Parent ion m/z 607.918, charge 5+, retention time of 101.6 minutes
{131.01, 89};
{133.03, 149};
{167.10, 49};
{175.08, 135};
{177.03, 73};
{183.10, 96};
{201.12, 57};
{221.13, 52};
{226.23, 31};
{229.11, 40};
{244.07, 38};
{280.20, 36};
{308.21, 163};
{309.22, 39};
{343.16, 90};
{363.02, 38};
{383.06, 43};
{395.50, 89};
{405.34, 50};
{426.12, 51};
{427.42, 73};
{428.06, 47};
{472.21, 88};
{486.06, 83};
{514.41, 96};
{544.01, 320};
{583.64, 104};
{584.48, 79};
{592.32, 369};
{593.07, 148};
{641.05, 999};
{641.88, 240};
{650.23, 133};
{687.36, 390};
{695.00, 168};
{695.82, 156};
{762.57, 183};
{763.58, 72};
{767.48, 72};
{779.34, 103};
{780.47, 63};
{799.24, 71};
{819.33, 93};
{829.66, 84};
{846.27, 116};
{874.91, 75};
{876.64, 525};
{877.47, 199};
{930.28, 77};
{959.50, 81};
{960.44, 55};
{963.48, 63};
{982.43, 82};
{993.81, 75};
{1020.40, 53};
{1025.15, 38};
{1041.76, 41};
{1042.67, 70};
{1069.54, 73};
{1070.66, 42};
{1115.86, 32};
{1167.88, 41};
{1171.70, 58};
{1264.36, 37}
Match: TACM(ox)KFKGNLATVENELVQAFLTYSLK (prob. 90%)
PTMs: oxidation on M4 | Elemental formula: C136H219N33O41S2 | Theoretical neutral mass: 3034.5508 Da | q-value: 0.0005
Ions assigned: [(131.01, "y2^2"), (472.21, "y8^2"), (819.33, "y14-H2O^2 or y14-NH3^2"), (963.48, "y17^2"), (1020.40, "y18^2")]

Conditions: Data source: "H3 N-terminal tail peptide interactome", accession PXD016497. This one is from Xenopus laevis. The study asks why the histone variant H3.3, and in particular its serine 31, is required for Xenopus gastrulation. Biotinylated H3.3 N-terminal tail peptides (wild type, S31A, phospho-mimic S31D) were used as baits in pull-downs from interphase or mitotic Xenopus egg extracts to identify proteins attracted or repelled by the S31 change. Experimental condition: material: egg extract; extract: biotinylated H3.3 N-terminal tail peptide pull-down, streptavidin beads. Digestion was done with trypsin. MS/MS on Orbitrap Fusion, fragmentation by HCD. Fragment tolerance: 0.5 m/z.